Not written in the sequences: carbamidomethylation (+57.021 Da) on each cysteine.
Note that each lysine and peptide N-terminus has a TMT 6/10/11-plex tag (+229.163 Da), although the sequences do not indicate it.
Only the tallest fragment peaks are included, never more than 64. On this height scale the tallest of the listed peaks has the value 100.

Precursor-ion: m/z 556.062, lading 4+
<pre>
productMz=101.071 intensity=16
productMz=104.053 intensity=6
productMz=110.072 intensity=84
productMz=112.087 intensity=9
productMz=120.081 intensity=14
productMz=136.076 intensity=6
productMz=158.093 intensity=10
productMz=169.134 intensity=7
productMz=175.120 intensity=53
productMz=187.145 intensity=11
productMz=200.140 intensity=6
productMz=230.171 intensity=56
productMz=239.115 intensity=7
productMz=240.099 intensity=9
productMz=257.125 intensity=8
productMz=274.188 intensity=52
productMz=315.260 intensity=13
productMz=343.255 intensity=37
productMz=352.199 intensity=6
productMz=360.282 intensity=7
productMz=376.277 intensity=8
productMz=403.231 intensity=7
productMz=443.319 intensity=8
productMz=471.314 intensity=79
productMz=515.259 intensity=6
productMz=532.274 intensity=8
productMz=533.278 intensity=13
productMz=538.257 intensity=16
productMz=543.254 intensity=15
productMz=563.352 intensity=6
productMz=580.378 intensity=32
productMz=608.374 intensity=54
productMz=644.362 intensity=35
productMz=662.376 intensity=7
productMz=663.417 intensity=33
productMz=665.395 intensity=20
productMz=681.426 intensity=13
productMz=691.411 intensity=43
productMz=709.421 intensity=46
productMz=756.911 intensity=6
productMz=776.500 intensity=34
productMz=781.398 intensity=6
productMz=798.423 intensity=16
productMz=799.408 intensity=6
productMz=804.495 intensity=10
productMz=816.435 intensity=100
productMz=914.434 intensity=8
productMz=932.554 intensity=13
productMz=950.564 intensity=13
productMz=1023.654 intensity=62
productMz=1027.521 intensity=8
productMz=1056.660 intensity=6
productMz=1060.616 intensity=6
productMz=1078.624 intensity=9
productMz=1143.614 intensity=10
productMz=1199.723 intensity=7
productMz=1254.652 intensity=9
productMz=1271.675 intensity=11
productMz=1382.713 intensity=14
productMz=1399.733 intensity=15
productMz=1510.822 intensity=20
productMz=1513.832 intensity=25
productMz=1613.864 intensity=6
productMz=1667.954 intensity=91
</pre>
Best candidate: LQHTLQQVLDQREEVR
Confidence: secure
Molecular formula: C92[13C]4H162N29[15N]O30
Theoretical neutral mass: 2220.2178 Da
Share of listed intensity explained: 66%
Cleavages seen: 12 of 15
Neutral mass: 2220.219 Da
Stretches of unproven order: V8-D10, Q11-R12
Fragment annotation: [(101.071, "Q immonium"), (110.072, "H immonium"), (112.087, "R-NH3 immonium"), (158.093, "y_1-NH3"), (175.120, "y_1"), (230.171, "tag ion"), (239.115, "internal HT"), (257.125, "internal QQ"), (274.188, "y_2"), (315.260, "a_1"), (343.255, "b_1"), (352.199, "internal HTL"), (403.231, "y_3"), (443.319, "a_2"), (471.314, "b_2"), (532.274, "y_4"), (543.254, "internal QREE"), (580.378, "a_3"), (608.374, "b_3"), (681.426, "a_4"), (691.411, "b_4-H2O"), (709.421, "b_4"), (756.911, "y_12 2+"), (798.423, "y_6-H2O"), (799.408, "y_6-NH3"), (804.495, "b_5-H2O"), (816.435, "y_6"), (914.434, "y_7-NH3"), (932.554, "b_6-H2O"), (950.564, "b_6"), (1027.521, "y_8-NH3"), (1060.616, "b_7-H2O"), (1078.624, "b_7"), (1143.614, "y_9"), (1254.652, "y_10-NH3"), (1271.675, "y_10"), (1382.713, "y_11-NH3"), (1399.733, "y_11"), (1613.864, "y_13")]

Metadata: The sample comes from Homo sapiens. Experimental condition: strain: iPSC line with NKX2-1 GFP and SFTPC tdTomato reporters; material: iPSC-derived alveolar epithelial type 2 cells; genotype: doxycycline-inducible KRAS G12D in AAVS1; extract: whole proteome; tmt mix: doxycycline vs vehicle. Enzymatic digestion was performed using trypsin. Tandem mass spectra were obtained on Q Exactive HF-X. Charge deconvolution was applied to those fragments whose charge was readable.